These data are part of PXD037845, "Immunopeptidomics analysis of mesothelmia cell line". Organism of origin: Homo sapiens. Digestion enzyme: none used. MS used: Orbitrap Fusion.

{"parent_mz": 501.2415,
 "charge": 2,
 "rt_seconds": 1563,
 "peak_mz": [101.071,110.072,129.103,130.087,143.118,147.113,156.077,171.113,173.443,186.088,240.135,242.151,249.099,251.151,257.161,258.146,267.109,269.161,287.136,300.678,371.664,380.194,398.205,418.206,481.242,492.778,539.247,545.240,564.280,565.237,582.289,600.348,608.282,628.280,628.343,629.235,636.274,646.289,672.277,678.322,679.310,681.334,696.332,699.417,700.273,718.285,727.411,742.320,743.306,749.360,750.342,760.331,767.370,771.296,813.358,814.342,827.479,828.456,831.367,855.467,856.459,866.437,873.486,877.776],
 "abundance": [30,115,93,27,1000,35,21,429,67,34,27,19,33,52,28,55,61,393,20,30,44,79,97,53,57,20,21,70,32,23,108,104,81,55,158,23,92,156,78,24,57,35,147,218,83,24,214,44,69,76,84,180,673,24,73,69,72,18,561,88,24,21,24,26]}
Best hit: AVANTM(ox)EHL (confident, 99%)
Elemental formula: C41H68N12O15S
Error: +3.7 ppm
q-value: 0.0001
Species: Homo sapiens
Neutral mass: 1000.468 Da
Stretches of unproven order: A1-V2, H8-L9
Assigned peaks:
* 269.161 = y2
* 398.205 = y3
* 545.240 = y4
* 646.289 = y5
* 760.331 = y6
* 831.367 = y7
* 171.113 = b2
* 242.151 = b3
* 251.151 = y2-H2O
* 380.194 = y3-H2O
* 481.242 = y4-CH4SO
* 582.289 = y5-CH4SO
* 628.280 = y5-H2O
* 696.332 = y6-CH4SO
* 742.320 = y6-H2O
* 743.306 = y6-NH3
* 371.664 = y6-H2O^2+
* 767.370 = y7-CH4SO
* 813.358 = y7-H2O
* 814.342 = y7-NH3
* 866.437 = y8-CH4SO
* 143.118 = a2
* 186.088 = int(AN)
* 249.099 = int(EH-H2O)
* 267.109 = int(EH)
* 287.136 = int(ANT)
* 110.072 = Imm-H